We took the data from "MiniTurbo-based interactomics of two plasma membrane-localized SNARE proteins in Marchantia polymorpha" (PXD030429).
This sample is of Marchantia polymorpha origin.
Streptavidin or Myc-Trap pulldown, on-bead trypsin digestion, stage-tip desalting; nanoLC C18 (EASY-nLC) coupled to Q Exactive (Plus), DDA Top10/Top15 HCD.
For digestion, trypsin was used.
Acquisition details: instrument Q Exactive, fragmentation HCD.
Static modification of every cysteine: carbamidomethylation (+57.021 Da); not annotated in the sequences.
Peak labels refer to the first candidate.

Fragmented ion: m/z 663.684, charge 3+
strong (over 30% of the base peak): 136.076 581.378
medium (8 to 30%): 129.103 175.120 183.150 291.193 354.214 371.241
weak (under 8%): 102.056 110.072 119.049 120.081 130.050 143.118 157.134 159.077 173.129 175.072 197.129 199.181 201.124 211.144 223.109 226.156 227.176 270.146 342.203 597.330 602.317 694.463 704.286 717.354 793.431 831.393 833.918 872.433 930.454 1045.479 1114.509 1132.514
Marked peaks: 175.120 (y1), 371.241 (y3), 581.378 (y5), 291.193 (y5 2+), 694.463 (y6), 227.176 (b2), 342.203 (b3), 602.317 (b5), 717.354 (b6), 831.393 (b7), 930.454 (b8), 1132.514 (b10), 354.214 (y3-NH3), 1114.509 (b10-H2O), 199.181 (a2), 183.150 (internal IP-CO), 197.129 (internal PV), 211.144 (internal IP), 136.076 (imm Y)
Candidate peptides:
1) ILDLM(+15.99)DNVDSYIPIPVR (confidence 99%)
Elemental formula: C89H145N21O28S; Monoisotopic mass: 1988.0289 Da; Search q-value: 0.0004; Precursor neutral mass: 1988.030 Da; Residues whose order the peaks leave open: L4-M5, D9-S10, P13-I14, P15-V16